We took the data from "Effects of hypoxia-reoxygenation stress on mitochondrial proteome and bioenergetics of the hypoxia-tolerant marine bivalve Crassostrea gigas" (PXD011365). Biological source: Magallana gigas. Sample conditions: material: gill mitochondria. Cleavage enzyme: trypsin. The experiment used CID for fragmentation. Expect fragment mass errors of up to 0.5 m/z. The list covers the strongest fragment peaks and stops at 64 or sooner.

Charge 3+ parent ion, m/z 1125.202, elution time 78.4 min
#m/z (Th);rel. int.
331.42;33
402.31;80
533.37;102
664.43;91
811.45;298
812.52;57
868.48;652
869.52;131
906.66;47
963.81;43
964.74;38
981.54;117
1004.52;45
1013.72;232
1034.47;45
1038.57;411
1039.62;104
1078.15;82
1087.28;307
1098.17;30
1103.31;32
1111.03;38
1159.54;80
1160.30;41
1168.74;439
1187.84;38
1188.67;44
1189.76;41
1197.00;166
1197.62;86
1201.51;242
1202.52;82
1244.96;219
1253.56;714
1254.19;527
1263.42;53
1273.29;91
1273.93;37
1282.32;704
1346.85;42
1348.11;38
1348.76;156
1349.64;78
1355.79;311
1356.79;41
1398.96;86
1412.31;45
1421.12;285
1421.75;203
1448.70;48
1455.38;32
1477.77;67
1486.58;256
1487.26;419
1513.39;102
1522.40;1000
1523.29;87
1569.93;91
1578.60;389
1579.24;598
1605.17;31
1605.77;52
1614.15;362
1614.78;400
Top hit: MDM(ox)AISALFDGDLSKAEDVFYGLGFMMALAK
Assignment confidence: 60%
Also possible: M(ox)DMAISALFDGDLSKAEDVFYGLGFMMALAK - 40%
The site of the modification is ambiguous.
Peak assignments for the first candidate:
331.42,y3
402.31,y4
533.37,y5
664.43,y6
811.45,y7
812.52,y7 isotope
868.48,y8
869.52,y8 isotope
906.66,b17++
963.81,b18++
981.54,y9
1004.52,b19-H2O++
1013.72,b19++
1038.57,y10
1039.62,y10 isotope
1078.15,b20-H2O++
1087.28,b20++
1159.54,b21-H2O++
1168.74,b21++
1197.00,b22++
1201.51,y11
1202.52,y11 isotope
1253.56,b23++
1263.42,y23++
1273.29,b24-H2O++
1282.32,b24++
1348.76,y12
1349.64,y12 isotope
1398.96,y26++
1412.31,b26-H2O++
1421.12,b26++
1455.38,y27++
1477.77,b27-H2O++
1486.58,b27++
1513.39,b28-H2O++
1522.40,b28++
1569.93,b29-H2O++
1578.60,b29++
1605.17,b30-H2O++
1614.15,b30++